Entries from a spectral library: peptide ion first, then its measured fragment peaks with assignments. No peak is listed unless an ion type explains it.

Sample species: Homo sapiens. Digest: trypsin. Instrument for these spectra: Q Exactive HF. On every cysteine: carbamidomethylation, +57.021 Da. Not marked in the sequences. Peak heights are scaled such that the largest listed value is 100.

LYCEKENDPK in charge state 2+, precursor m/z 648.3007
101.108	1 = imm(K)
129.102	25 = y1-H2O
130.087	5 = y1-NH3
133.043	7 = imm(C(cam))
136.076	29 = imm(Y)
147.113	17 = y1
226.155	16 = y2-H2O
227.138	2 = y2-NH3
244.166	100 = y2
249.159	24 = a2
262.086	1 = CE-CO internal
277.154	6 = b2
290.081	8 = CE internal
324.100	1 = YC internal
418.176	2 = CEK internal
437.183	6 = b3
453.143	1 = YCE internal
473.235	2 = y4
487.217	10 = KEND internal
510.230	2 = y8(2+)
566.224	2 = b4
591.758	3 = y9(2+)
602.285	4 = y5
730.374	5 = y6
805.354	1 = b6-H2O
823.365	4 = b6
859.418	5 = y7
1019.445	9 = y8
1035.401	4 = b8-NH3
1052.437	16 = b8
Confidence: 0.99